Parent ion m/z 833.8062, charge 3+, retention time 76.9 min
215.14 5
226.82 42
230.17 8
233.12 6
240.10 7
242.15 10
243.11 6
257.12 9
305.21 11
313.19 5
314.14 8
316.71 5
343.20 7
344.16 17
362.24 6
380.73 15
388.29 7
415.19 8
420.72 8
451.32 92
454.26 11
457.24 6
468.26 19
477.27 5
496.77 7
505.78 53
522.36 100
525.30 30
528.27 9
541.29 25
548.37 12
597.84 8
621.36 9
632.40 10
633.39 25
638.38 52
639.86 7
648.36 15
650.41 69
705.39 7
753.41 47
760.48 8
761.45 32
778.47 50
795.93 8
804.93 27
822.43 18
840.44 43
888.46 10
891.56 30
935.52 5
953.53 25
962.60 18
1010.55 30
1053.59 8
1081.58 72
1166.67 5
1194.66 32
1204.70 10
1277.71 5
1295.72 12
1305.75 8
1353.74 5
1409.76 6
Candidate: [TMTpro]-GYIN[Deamidated]SLGALTGGQALQQAK[TMTpro], 0.99
Calculated mass: 2498.3990 Da
Precursor mass error: -0.9 ppm
Share of listed intensity explained: 72%
Cleavages seen: 17 of 18
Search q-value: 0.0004
Observed mass: 2498.397 Da
Labelled peaks: 451.32 y1, 522.36 y2, 650.41 y3, 778.47 y4, 891.56 y5, 962.60 y6, 1204.70 y9, 1305.75 y10, 362.24 b1, 525.30 b2, 638.38 b3, 753.41 b4, 840.44 b5, 953.53 b6, 1010.55 b7, 1081.58 b8, 1194.66 b9, 1295.72 b10, 1409.76 b12, 632.40 y3-H2O, 633.39 y3-NH3, 761.45 y4-NH3, 822.43 b5-H2O, 935.52 b6-H2O, 1277.71 b10-H2O, 1053.59 a8, 1166.67 a9, 215.14 int. LT, 242.15 int. LQ, 243.11 int. GGQ, 257.12 int. QQ, 313.19 int. QAL, 314.14 int. GGQA, 343.20 int. GALT, 344.16 int. TGGQ, 305.21 intact tag

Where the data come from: Cleavage enzyme: trypsin. Run on Orbitrap Fusion Lumos.